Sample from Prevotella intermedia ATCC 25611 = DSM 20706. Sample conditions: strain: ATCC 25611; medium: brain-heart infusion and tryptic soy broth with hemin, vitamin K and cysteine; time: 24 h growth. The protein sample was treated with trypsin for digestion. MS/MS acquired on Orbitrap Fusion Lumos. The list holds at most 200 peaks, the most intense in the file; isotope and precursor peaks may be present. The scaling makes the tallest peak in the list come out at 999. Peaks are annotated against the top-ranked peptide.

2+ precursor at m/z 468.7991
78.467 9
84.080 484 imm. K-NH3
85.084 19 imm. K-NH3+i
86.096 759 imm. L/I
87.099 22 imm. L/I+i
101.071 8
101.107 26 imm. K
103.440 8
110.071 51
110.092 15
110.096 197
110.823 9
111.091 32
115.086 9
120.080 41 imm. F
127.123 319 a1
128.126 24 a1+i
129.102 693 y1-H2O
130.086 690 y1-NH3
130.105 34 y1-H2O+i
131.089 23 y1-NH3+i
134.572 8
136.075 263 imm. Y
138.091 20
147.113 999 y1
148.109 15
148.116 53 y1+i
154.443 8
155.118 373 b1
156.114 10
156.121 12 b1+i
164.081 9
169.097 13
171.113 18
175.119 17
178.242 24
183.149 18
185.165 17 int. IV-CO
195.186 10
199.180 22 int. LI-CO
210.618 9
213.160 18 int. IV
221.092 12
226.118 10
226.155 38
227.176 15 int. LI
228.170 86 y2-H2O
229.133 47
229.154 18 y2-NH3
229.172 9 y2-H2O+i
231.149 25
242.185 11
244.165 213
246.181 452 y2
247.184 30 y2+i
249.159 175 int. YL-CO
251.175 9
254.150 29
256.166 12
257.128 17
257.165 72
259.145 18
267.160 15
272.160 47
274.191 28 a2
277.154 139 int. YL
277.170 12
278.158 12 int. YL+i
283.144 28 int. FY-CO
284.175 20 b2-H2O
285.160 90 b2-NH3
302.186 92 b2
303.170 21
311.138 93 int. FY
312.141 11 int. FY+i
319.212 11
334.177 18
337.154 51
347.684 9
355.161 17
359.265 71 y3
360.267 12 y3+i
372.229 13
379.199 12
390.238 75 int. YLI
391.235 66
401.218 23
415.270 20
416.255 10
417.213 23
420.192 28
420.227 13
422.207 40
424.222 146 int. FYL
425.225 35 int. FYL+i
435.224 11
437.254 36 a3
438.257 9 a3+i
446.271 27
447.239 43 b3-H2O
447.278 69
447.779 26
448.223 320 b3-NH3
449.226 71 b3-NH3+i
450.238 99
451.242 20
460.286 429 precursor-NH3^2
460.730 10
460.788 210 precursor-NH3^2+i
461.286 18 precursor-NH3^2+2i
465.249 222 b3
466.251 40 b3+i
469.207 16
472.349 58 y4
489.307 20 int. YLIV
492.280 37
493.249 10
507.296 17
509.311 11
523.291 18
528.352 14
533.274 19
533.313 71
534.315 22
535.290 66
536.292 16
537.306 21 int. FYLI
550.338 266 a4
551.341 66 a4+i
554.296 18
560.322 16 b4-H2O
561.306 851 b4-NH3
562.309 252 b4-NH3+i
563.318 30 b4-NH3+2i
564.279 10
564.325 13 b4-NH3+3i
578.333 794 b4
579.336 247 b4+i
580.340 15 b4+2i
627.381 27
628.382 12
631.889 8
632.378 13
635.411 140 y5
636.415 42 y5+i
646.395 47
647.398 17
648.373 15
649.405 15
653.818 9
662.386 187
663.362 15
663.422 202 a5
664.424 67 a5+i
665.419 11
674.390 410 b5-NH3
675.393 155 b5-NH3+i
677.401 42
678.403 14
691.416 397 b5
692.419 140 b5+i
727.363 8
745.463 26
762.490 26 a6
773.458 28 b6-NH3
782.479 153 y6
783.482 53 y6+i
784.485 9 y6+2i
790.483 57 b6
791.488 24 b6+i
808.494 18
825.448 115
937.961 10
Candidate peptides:
1. [Delta:H(2)C(2)]-KFYLIVK | fairly high, 90%
Theoretical neutral mass: 935.5844 Da | Explained intensity: 82% | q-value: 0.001 | Observed mass: 935.584 Da